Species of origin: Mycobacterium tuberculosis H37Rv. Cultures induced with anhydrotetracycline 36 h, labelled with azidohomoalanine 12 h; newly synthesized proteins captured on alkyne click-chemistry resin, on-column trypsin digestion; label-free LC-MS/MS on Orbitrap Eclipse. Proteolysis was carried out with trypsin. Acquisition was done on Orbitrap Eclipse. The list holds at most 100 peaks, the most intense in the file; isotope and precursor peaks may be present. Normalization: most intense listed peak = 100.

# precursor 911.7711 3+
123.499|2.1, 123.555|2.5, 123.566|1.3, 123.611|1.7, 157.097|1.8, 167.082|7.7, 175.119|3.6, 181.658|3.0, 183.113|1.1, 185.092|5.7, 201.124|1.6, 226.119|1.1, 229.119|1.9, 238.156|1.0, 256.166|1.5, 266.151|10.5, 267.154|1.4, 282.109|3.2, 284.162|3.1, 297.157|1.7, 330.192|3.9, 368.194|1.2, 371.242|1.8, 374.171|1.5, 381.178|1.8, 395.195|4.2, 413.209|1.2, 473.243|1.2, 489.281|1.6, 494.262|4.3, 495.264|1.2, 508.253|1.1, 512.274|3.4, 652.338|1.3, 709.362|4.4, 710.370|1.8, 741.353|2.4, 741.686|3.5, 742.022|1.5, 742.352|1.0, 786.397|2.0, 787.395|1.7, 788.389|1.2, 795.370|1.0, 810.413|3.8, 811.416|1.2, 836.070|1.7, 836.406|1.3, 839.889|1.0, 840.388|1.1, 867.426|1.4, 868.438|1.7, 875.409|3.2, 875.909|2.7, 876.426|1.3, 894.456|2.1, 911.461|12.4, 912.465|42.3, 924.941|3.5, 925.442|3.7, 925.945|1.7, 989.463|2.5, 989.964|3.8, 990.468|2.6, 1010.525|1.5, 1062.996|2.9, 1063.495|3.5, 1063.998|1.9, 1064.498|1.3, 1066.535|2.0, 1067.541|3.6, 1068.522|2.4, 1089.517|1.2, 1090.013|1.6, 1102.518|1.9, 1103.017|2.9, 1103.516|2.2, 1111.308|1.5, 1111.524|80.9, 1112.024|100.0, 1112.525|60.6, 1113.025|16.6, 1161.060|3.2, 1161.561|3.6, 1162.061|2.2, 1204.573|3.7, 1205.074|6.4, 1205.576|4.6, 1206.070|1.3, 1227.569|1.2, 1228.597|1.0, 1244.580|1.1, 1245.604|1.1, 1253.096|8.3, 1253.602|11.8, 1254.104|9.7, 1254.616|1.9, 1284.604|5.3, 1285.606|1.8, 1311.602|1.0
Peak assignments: -
Proposed peptides: no peptide assigned